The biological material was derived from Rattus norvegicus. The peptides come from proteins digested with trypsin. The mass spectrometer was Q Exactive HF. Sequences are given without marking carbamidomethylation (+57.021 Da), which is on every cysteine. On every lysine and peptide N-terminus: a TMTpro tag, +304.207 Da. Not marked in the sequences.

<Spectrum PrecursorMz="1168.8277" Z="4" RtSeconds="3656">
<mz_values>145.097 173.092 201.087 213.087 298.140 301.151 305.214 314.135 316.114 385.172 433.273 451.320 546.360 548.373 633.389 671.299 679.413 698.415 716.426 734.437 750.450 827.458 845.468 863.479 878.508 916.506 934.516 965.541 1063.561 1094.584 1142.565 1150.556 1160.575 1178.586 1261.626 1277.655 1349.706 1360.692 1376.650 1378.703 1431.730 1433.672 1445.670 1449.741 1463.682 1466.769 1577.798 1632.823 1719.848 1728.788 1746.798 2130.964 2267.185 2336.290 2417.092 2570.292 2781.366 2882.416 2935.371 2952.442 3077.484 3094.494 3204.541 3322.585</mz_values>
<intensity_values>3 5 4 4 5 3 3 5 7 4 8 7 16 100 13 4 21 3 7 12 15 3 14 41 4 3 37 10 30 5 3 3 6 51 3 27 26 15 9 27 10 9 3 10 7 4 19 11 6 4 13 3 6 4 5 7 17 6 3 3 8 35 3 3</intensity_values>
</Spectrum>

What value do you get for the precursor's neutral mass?
(m/z − 1.00728) × 4 = 4671.282 Da.

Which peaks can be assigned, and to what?
y1 +K = 451.320, y2 +P = 548.373, y3 +M = 679.413, y4 +A = 750.450, y5 +Q = 878.508, y6 +S = 965.541, y7 +E = 1094.584, y10 +PSA = 1349.706, y13 +PGE = 1632.823, y14 +S = 1719.848, y16 +KD = 2267.185, y19 +STD = 2570.292, b1 +Q = 433.273, b2 +L = 546.360, b3 +S = 633.389, b4 +T = 734.437, b5 +E = 863.479, b6 +A = 934.516, b7 +E = 1063.561, b8 +D = 1178.586, b9 +V = 1277.655, b10 +T = 1378.703, b11 +A = 1449.741, b12 +Q = 1577.798, y24-H2O = 3077.484, b4-H2O = 716.426, b5-H2O = 845.468, b6-H2O = 916.506, b8-H2O = 1160.575, b10-H2O = 1360.692, b11-H2O = 1431.730, internal TA-CO = 145.097, internal TA = 173.092, internal EA = 201.087, internal PD = 213.087, internal TAQ = 301.151, internal PDT = 314.135, internal AED = 316.114, internal EPSA = 385.172, whole tag = 305.214

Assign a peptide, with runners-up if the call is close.
QLSTEAEDVTAQPDTPDSTDKDSPGEPSAESQAMPK
Estimated probability: 99%

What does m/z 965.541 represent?
At m/z 965.541: y6, corresponding to the last 6 residues (SQAMPK), charge 1+.

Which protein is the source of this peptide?
Neurabin-1 (Ppp1r9a, O35867), residues 298 to 333.